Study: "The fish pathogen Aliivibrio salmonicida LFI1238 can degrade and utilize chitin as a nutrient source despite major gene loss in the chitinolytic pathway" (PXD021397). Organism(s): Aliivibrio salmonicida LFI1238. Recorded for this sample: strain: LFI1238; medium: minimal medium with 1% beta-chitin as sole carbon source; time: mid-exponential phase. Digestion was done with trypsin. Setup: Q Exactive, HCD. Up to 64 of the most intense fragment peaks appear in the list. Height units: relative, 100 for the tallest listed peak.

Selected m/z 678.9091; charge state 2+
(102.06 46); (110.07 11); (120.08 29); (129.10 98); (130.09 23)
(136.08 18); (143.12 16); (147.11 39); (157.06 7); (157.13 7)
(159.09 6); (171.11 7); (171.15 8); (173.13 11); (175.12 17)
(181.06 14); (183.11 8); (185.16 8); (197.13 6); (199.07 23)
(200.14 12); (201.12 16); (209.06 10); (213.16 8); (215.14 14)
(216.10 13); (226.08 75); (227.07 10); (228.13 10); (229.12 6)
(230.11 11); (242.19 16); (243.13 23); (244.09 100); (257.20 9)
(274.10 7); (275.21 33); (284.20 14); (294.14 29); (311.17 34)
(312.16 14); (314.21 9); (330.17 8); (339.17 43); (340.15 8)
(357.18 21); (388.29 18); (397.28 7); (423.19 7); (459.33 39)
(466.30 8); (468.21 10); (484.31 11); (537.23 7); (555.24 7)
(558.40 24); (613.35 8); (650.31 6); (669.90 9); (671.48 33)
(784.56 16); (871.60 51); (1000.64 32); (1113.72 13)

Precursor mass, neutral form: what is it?
Computed: 1355.804 Da. Method: (m/z − 1.00728) × 2.

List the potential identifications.
#1 ENLESLLVALKK, probability 99%

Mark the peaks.
m/z 102.06: a1
m/z 129.10: y1-H2O
m/z 130.09: y1-NH3
m/z 143.12: internal VA-CO
m/z 147.11: y1
m/z 171.11: internal VA
m/z 173.13: internal SL-CO
m/z 183.11: internal SL-H2O
m/z 185.16: internal LV-CO
m/z 200.14: internal NL-CO
m/z 201.12: internal SL
m/z 213.16: internal LV
m/z 215.14: internal LE-CO
m/z 216.10: a2
m/z 226.08: b2-H2O
m/z 227.07: b2-NH3
m/z 228.13: internal NL
m/z 242.19: internal LK
m/z 243.13: internal LE
m/z 244.09: b2
m/z 257.20: y2-H2O
m/z 275.21: y2
m/z 284.20: internal LVA
m/z 312.16: internal LES-H2O
m/z 314.21: internal SLL
m/z 330.17: internal LES
m/z 339.17: b3-H2O
m/z 340.15: b3-NH3
m/z 357.18: b3
m/z 388.29: y3
m/z 397.28: internal LLVA
m/z 459.33: y4
m/z 468.21: b4-H2O
m/z 555.24: b5-H2O
m/z 558.40: y5
m/z 669.90: precursor-H2O++
m/z 671.48: y6
m/z 784.56: y7
m/z 871.60: y8
m/z 1000.64: y9
m/z 1113.72: y10

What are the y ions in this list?
y1, y2, y3, y4, y5, y6, y7, y8, y9 and y10.

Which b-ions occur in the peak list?
b2 and b3.

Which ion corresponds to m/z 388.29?
The peak at m/z 388.29 comes from y3, that is, the last 3 residues (LKK), charge 1+.